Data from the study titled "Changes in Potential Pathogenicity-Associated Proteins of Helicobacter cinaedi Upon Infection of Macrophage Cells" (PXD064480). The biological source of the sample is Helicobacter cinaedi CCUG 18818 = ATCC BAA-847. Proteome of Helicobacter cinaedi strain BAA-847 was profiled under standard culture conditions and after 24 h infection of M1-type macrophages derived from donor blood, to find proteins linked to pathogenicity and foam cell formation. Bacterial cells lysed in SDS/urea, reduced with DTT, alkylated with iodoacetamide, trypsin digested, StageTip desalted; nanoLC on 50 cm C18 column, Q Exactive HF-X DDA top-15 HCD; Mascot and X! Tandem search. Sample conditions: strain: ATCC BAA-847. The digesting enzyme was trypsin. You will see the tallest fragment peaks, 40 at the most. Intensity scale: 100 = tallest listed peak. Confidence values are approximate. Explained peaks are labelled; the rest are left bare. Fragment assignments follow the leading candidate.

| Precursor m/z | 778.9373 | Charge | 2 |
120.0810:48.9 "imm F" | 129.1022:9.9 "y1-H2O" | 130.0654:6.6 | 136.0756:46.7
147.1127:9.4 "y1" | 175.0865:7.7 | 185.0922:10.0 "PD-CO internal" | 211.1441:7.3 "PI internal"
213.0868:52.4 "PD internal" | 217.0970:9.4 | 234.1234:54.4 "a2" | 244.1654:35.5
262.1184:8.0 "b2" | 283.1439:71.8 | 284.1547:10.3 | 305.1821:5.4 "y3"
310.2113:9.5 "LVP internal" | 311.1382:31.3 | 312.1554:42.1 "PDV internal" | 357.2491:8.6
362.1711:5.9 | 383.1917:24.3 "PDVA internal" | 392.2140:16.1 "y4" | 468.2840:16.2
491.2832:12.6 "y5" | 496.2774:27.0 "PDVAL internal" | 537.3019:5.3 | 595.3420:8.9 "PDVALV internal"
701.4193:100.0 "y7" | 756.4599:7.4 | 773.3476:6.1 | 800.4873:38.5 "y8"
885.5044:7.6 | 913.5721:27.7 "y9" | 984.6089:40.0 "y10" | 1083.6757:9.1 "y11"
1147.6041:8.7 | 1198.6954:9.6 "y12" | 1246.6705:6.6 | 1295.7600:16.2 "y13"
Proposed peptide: NFPDVALVPIVSSAK 99%
Modifications: none; Molecular formula: C72H117N17O21; Calculated monoisotopic mass: 1555.8610 Da; Matched intensity: 67%; Backbone bonds with an ion: 11 of 14; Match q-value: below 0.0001; Source protein: 2-nitropropane dioxygenase (npd, A0AAI8ML33); Neutral mass: 1555.860 Da; Residues the ladder does not order: N1-F2, P9-I10, S13-A14